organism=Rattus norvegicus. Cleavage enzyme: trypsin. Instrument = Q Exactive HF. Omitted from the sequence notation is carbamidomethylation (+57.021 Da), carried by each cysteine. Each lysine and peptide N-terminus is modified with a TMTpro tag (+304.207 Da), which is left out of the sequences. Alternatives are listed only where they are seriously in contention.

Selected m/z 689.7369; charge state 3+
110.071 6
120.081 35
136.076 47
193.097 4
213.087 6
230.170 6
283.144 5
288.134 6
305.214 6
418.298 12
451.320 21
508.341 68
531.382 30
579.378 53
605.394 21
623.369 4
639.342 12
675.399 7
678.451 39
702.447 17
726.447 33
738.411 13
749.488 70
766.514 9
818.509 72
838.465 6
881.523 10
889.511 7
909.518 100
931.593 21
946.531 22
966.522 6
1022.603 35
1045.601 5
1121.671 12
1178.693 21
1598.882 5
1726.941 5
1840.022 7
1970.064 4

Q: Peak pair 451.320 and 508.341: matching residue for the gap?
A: Subtraction gives 57.021, which matches the residue mass of glycine (G) (57.021).

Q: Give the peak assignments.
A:
m/z 909.518: b5
m/z 749.488: b4
m/z 508.341: y2
m/z 579.378: y3
m/z 136.076: immonium Y
m/z 678.451: b3
m/z 1022.603: b6
m/z 120.081: immonium F
m/z 726.447: y4
m/z 531.382: b2
m/z 946.531: y6
m/z 451.320: y1
m/z 1178.693: b8
m/z 418.298: b1
m/z 1121.671: b7
m/z 881.523: a5
m/z 889.511: y5
m/z 305.214: intact tag
m/z 1598.882: b12-H2O
m/z 1045.601: y7

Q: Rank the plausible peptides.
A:
1) LIFACIVGYFAGK (99%)

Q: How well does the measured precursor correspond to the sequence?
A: The calculated m/z equals 689.7367; accordingly, the error equals +0.2 ppm.

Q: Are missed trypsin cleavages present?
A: No missed cleavages.

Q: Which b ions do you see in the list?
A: b1, b2, b3, b4, b5, b6, b7 and b8.

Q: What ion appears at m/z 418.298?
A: Ion b1 is the peak at m/z 418.298: the first residue (L), charge 1+.